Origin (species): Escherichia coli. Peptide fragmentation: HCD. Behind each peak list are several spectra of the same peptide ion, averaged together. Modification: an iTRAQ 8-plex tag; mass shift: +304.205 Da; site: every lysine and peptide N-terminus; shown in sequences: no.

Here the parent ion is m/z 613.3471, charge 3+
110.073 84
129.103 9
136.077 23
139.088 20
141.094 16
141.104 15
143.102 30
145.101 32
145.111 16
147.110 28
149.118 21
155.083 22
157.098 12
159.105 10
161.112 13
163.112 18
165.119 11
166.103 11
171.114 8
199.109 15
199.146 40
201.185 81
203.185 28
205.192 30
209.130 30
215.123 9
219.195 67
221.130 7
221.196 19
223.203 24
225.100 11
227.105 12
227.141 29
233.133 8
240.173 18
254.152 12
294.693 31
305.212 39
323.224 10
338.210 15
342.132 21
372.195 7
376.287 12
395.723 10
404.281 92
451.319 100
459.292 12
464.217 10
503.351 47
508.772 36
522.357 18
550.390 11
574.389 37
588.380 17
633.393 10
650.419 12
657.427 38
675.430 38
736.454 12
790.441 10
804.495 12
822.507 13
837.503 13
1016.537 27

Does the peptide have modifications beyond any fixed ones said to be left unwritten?
No modification to report.

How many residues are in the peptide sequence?
The peptide has 11 residues.

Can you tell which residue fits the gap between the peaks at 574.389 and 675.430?
That is a gap of 101.041, so it matches threonine (T) (residue mass 101.048).

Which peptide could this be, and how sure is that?
VVATFPEDSHK, probability 0.99

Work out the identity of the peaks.
- y_1, 451.32
- y_2, 588.38
- y_2++, 294.69
- y_3++, 338.21
- y_4, 790.44
- y_4++, 395.72
- y_6, 1016.54
- y_6++, 508.77
- b_1, 404.28
- b_2, 503.35
- b_3, 574.39
- b_4, 675.43
- b_5, 822.51
- b_4-H2O, 657.43
- b_5-H2O, 804.50
- a_1, 376.29
- int PED, 342.13
- immonium H, 110.07
- intact tag, 305.21

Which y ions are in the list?
y1, y2, y3, y4 and y6.

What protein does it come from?
Molybdate-binding protein ModA (modA, P37329), residues 206 to 216.

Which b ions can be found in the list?
b1, b2, b3, b4 and b5.